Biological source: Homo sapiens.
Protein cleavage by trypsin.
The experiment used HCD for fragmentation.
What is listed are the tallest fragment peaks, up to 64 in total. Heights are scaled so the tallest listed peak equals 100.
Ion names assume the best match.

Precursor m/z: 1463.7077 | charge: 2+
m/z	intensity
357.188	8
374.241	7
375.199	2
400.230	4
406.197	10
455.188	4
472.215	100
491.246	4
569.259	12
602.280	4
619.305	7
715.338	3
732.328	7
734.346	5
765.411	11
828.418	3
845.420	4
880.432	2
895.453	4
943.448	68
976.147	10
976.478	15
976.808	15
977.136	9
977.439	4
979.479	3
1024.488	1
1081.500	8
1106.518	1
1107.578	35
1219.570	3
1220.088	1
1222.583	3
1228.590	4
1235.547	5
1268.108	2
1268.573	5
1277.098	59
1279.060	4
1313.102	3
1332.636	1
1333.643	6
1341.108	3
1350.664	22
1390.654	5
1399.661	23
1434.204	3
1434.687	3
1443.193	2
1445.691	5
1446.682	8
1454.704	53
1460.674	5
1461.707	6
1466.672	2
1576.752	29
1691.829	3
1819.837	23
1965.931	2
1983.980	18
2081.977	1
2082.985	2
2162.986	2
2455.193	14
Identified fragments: 374.241 y4, 765.411 y7 +LYD, 880.432 y8 +D, 1107.578 y10 +AR, 1350.664 y12 +QD, 1691.829 y15 +LID, 1983.980 y17 +YE, 2455.193 y22, 357.188 b3 +RAE, 472.215 b4 +D, 715.338 b7 +GSV, 828.418 b8 +I, 943.448 b9 +D, 1106.518 b10 +Y, 1235.547 b11 +E, 1461.707 b13 +LI, 1576.752 b14 +D, 1819.837 b16 +QD, 1081.500 b19++ +ARD, 1219.570 b21++ +LY, 1277.098 b22++ +D, 1341.108 b24++ +AG, 1390.654 b25++ +V, 1332.636 y12-H2O, 1333.643 y12-NH3, 1965.931 y17-H2O, 2081.977 y18-NH3, 455.188 b4-NH3, 1268.573 b22-NH3++, 1454.704 precursor-H2O++, 406.197 YEL internal, 491.246 VIDY internal, 2082.985 y18-NH3 M+1
ID: RAEDGSVIDYELIDQDARDLYDAGVK (prob. 99%)
Calculated mass: 2925.3992 Da; Mass error: +0.6 ppm; Intensity explained: 75%; From protein: Annexin A2 (ANXA2, P07355); Protein positions: 179-204; Measured neutral mass: 2925.401 Da